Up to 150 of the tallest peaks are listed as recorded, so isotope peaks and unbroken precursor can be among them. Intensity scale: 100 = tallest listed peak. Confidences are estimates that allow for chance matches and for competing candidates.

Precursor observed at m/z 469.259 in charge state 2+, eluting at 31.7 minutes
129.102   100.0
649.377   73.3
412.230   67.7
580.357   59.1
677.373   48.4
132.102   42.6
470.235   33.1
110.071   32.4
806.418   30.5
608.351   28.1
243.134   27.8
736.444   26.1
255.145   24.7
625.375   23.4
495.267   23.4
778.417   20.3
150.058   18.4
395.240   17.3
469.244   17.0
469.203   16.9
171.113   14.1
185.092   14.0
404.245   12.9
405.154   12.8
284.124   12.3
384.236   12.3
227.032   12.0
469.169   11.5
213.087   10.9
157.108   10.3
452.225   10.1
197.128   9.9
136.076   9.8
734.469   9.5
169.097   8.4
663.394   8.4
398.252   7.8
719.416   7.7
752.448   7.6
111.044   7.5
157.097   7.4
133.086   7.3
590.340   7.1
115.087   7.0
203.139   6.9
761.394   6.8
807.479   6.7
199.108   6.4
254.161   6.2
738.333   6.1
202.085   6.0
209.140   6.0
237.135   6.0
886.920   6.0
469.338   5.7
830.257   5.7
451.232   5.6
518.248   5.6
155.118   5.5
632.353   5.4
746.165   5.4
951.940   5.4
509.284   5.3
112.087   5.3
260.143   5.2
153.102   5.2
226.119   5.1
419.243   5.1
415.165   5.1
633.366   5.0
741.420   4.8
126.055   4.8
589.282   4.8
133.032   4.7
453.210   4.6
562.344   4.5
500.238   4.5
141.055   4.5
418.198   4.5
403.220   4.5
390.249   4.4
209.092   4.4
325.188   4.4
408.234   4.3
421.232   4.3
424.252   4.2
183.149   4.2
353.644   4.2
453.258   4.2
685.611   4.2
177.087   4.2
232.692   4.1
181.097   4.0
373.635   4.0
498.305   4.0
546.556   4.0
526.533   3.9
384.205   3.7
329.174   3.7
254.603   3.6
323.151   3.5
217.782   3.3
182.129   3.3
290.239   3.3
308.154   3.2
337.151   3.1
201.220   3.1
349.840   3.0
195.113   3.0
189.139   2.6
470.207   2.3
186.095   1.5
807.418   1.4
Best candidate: RPSAPPAEL
Match confidence: near certain, 98%
Modifications: none
Calculated monoisotopic mass: 936.5029 Da
Bonds covered: 5 of 8
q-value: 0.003
Source protein: E3 ubiquitin-protein ligase LRSAM1 (LRSAM1, Q6UWE0)
Position in protein: 660-668
Organism: Homo sapiens
Measured neutral mass: 936.503 Da
Stretches of unproven order: R1-P2, S3-A4, P6-A7
Fragment ions:
  649.38 a7
  412.23 b4
  677.37 b7
  132.10 y1
  806.42 b8
  243.13 y2-H2O
  255.15 b5++
  778.42 a8
  384.24 a4
  254.16 b2
  237.14 b2-NH3
  509.28 b5
  112.09 Imm-R-NH3
  807.42 b8 isotope

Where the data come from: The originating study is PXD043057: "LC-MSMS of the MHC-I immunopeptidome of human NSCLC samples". The sample derives from Homo sapiens. Experimental condition: material: lung tumor tissue; clinical group: non-small cell lung carcinoma; extract: MHC class I immunoprecipitation (W6/32), eluted peptides. Take into account that no protease digestion was applied to these peptides. The peptides were measured on orbitrap.